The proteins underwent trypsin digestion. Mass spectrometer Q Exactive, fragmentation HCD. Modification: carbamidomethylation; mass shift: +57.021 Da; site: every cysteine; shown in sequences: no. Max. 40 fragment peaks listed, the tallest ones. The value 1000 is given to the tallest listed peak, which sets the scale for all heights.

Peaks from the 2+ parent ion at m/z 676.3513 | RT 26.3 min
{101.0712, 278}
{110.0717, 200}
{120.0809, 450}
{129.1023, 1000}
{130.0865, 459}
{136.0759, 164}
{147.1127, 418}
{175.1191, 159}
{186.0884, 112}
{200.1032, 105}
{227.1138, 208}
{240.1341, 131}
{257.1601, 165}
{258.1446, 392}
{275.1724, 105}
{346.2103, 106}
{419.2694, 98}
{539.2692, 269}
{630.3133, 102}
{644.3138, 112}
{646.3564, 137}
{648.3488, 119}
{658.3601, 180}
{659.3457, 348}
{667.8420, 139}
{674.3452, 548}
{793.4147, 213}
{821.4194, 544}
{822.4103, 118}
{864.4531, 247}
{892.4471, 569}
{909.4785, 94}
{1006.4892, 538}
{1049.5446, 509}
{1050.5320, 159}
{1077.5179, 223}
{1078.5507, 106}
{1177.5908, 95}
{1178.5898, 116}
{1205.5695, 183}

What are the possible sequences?
SRSETLFANAQK
Confidence: 99%
Alternatives: -

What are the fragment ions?
y1 = 147.11, y2 = 275.17, y3 = 346.21, b6 = 674.35, b7 = 821.42, b8 = 892.45, b9 = 1006.49, b10 = 1077.52, b10++ = 539.27, b11 = 1205.57, y1-H2O = 129.10, y1-NH3 = 130.09, y2-H2O = 257.16, y2-NH3 = 258.14, b2-NH3 = 227.11, a7 = 793.41, a8 = 864.45, a11 = 1177.59, parent-NH3++ = 667.84, int(AN) = 186.09, int(AQ) = 200.10, Imm-Q = 101.07, Imm-F = 120.08, a11 iso1 = 1178.59

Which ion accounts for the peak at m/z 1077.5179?
The signal at m/z 1077.5179 corresponds to b10, namely the first 10 residues (SRSETLFANA), charge 1+.